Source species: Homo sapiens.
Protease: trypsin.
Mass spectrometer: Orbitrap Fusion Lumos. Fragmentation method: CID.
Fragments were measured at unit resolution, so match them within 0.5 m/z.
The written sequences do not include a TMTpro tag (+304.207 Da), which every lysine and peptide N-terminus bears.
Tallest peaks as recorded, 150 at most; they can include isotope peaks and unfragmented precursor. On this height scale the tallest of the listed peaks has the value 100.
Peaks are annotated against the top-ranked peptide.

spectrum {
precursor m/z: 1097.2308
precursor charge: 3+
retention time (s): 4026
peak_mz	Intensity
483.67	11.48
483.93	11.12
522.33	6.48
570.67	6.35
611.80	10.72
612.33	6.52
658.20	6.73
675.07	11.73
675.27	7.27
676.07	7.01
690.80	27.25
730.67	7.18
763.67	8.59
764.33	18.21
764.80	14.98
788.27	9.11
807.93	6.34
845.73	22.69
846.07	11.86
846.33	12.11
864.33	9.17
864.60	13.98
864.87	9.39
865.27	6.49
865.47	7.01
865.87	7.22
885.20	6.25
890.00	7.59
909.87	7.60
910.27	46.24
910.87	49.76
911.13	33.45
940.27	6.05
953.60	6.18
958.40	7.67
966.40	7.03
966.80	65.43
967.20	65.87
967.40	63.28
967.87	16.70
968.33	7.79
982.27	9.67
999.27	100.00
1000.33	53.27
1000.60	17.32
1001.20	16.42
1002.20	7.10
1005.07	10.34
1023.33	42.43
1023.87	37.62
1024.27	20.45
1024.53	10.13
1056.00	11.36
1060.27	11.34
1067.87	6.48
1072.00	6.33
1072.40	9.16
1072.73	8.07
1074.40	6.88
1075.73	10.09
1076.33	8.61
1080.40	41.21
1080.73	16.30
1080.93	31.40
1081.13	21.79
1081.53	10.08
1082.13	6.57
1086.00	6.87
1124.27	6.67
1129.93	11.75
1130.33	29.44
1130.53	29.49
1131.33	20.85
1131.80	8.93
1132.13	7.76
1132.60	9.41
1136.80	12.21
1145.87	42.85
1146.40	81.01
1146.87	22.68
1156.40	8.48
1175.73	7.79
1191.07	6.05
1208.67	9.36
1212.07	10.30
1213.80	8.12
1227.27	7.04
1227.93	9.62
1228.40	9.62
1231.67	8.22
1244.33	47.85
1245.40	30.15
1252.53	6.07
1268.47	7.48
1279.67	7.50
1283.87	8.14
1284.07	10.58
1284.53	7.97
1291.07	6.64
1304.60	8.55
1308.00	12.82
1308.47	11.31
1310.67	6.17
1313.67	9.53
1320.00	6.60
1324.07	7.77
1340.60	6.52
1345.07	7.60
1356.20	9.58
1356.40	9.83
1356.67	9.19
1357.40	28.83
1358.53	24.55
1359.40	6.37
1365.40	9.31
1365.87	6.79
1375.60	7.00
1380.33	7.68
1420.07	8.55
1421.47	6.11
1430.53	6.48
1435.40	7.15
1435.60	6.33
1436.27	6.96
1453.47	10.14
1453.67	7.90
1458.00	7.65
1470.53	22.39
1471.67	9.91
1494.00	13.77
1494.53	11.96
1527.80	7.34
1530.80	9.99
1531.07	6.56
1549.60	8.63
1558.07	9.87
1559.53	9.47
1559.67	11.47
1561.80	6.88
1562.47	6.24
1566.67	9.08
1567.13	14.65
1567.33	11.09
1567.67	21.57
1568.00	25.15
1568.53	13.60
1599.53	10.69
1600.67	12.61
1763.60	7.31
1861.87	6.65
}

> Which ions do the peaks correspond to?
ion	m/z
y5	675.07
y6 +L	788.27
y8 +PN	999.27
y9 +M	1130.53
y10 +N	1244.33
y11 +L	1357.40
y12 +I	1470.53
y13 +E	1599.53
b3 +NKD	966.40
b3(2+)	483.67
b5(2+) +QQ	611.80
b7(2+) +SA	690.80
b8 +F	1527.80
b8(2+)	764.33
b9(2+) +Y	845.73
b10(2+) +E	910.87
b11(2+) +I	967.20
b12(2+) +L	1023.33
b13(2+) +N	1080.40
b14(2+) +M	1146.40
b17(2+) +PNL	1308.00
b18(2+) +N	1365.40
b20(2+) +EE	1494.00
b21(2+) +Q	1558.07
y5-NH3	658.20
y7-NH3	885.20
b18-H2O(2+)	1356.20
y8 isotope	1000.33
y9 isotope	1131.33
y10 isotope	1245.40
y11 isotope	1358.53
y12 isotope	1471.67
y13 isotope	1600.67

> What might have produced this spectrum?
NKDQQSAFYEILNMPNLNEEQR
Match confidence: firm

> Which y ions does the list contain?
y5, y6, y8, y9, y10, y11, y12 and y13.

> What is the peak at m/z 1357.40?
You are looking at y11 at m/z 1357.40, which corresponds to the last 11 residues (LNMPNLNEEQR), charge 1+.

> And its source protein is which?
Immunoglobulin G-binding protein A (spa, P38507, Staphylococcus aureus), residues 101 to 122.

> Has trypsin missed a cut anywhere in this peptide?
Cleavage was missed after K2, for a total of 1.